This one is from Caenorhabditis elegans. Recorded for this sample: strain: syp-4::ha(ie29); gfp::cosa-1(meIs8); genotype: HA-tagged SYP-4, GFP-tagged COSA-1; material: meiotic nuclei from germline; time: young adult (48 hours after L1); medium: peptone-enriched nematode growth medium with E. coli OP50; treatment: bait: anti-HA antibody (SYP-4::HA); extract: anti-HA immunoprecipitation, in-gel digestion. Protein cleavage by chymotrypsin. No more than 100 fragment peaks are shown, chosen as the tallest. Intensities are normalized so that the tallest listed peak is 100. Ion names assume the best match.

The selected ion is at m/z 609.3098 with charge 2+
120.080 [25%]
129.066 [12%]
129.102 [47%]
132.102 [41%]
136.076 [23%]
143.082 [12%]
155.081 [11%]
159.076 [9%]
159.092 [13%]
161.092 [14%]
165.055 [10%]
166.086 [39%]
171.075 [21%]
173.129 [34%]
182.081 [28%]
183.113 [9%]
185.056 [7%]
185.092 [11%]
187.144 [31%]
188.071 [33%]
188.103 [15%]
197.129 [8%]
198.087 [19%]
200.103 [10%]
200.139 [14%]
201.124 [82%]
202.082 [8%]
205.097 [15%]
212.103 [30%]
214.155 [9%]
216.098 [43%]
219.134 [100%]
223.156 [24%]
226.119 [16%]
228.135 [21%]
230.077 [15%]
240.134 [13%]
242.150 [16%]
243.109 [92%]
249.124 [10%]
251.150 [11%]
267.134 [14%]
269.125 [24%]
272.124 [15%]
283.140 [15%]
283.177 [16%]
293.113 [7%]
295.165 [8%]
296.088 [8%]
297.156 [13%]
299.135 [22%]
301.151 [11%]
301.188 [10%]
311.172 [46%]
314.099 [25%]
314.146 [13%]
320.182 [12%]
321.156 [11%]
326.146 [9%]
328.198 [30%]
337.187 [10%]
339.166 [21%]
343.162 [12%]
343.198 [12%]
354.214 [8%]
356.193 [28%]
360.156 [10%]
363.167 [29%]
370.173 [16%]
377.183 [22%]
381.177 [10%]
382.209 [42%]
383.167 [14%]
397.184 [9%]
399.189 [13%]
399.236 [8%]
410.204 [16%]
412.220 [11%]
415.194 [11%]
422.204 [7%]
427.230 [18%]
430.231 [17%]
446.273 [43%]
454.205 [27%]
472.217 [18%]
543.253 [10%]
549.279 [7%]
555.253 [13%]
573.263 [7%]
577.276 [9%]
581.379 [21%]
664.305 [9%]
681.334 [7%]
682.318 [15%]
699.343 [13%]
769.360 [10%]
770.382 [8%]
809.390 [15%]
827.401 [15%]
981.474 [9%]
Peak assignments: y1 (132.102) | y2 (219.134) | y3 (320.182) | b2 (129.066) | b3 (243.109) | b4 (356.193) | b5 (427.230) | b9 (699.343) | b10 (770.382) | b11 (827.401) | y2-18 (201.124) | y5-18 (430.231) | b4-17 (339.166) | b5-17 (410.204) | b9-18 (681.334) | b9-17 (682.318) | b11-18 (809.390) | b13-18 (981.474) | a4 (328.198) | a5 (399.236) | internal ASG-18 (198.087) | internal GAA (200.103) | internal SGG (202.082) | internal ASG (216.098) | internal AGAT (301.151)
Candidate: AGNLASGGAAGATSL - 99%
Mods: none
Formula: C49H84N16O20
Calculated monoisotopic mass: 1216.6048 Da
Mass error: +0.2 ppm
Bonds covered: 10 of 14
Order not shown by the fragments: A1-G2, S6-A9